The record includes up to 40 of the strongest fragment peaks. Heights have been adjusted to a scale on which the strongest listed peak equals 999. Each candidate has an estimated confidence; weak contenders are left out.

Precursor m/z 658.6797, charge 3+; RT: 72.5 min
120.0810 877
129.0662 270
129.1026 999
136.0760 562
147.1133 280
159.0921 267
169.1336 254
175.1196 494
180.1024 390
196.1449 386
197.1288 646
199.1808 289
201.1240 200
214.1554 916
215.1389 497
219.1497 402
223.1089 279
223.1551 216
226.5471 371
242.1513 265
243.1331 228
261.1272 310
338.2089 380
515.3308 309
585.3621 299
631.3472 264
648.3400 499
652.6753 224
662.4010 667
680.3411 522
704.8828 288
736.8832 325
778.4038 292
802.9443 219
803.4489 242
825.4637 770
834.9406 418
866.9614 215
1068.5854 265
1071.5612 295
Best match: QILM(ox)ISGM(ox)DKYFQIVR
Conf.: confident, 99%
Molecular formula: C88H144N22O25S2
Monoisotopic mass: 1973.0114 Da
Mass error: +3.0 ppm
Explained intensity: 50%
Measured neutral mass: 1973.017 Da
Residues the ladder does not order: Q1-I2, L3-M4, S6-M8, D9-K10, Q13-V15
Annotated peaks: Imm-F (120.0810), Imm-Y (136.0760), y1 (175.1196), internal-IS (201.1240), a2 (214.1554), b2 (242.1513), internal-LM(ox) (261.1272), b3-NH3 (338.2089), y4 (515.3308), y11-CH4SO++ (648.3400), parent-H2O+++ (652.6753), y5 (662.4010), y11++ (680.3411), y12-CH4SO++ (704.8828), y12++ (736.8832), y6 (825.4637), y8 (1068.5854)

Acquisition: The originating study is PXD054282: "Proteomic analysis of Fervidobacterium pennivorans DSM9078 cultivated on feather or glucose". The biological material was derived from Fervidobacterium pennivorans DSM 9078. Experimental condition: strain: DSM 9078; genome: CP003260. Proteolysis: trypsin. Recorded on Orbitrap Exploris 480.